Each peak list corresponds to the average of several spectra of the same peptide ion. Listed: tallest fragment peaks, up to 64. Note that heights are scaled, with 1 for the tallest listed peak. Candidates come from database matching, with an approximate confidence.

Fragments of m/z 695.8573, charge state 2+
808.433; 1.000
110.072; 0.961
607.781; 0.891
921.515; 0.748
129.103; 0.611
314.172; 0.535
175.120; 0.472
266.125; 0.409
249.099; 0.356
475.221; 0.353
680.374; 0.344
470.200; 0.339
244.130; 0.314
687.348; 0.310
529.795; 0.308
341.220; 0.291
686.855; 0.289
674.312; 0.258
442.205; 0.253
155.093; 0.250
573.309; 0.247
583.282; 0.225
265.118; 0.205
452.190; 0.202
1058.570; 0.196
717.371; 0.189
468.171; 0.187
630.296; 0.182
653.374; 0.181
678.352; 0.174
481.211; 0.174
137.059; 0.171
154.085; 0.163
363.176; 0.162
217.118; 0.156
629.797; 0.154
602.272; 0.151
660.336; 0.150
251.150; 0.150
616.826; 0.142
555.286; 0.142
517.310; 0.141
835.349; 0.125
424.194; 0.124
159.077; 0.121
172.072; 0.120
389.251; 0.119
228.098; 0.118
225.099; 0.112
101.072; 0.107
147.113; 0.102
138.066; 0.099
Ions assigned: 808.433: y6; 110.072: Imm-H; 921.515: y7; 175.120: y1; 680.374: y5; 470.200: b5; 687.348: prec-NH3++; 529.795: y8++; 686.855: prec-H2O++; 442.205: a5; 573.309: y9++; 583.282: b6; 452.190: b5-H2O; 1058.570: y8; 660.336: y11++; 251.150: int. HI; 616.826: y10++; 555.286: a6; 517.310: y4; 159.077: b2; 389.251: y3; 228.098: b3-H2O; 225.099: int. SH; 101.072: Imm-Q
Call: ASSSHIQYQTLR (very high)
Molecular formula: C59H95N19O20
Theoretical neutral mass: 1389.7001 Da
Explained intensity: 50%
Bond coverage: 10 of 11
Source protein: Inner membrane protein YccS (yccS, P75870)
Organism: Escherichia coli
Order not fixed by the main ion series: T10-L11

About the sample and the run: Biological source: Escherichia coli. Fragmented using HCD.